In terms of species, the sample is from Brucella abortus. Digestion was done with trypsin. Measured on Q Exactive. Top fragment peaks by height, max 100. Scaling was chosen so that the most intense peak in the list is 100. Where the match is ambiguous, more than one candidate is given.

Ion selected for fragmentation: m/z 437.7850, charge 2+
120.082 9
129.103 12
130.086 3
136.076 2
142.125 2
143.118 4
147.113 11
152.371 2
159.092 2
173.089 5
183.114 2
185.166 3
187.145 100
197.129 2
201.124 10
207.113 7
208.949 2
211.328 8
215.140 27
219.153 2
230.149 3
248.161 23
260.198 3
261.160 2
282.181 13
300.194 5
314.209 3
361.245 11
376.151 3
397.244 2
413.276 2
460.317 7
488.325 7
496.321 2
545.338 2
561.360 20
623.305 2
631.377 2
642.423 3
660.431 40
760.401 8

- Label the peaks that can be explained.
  {"y1-H2O": 129.10, "y1-NH3": 130.09, "y1": 147.11, "int. VT-H2O": 183.11, "a2": 187.15, "b2-H2O": 197.13, "int. VT": 201.12, "b2": 215.14, "y2-H2O": 230.15, "y2": 248.16, "int. VTV-H2O": 282.18, "int. VTV": 300.19, "b3": 314.21, "y3": 361.25, "b4-H2O": 397.24, "int. LVTV": 413.28, "y4": 460.32, "b5-H2O": 496.32, "y5": 561.36, "y6-H2O": 642.42, "y6": 660.43}

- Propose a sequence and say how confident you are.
  TLVTVLTK - almost certain

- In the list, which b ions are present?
  b2 and b3.

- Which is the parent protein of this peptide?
  UvrABC system protein B (uvrB, Q57C02), residues 597 to 604.

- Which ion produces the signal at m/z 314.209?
  You are looking at b3 at m/z 314.209, which corresponds to the first 3 residues (TLV), charge 1+.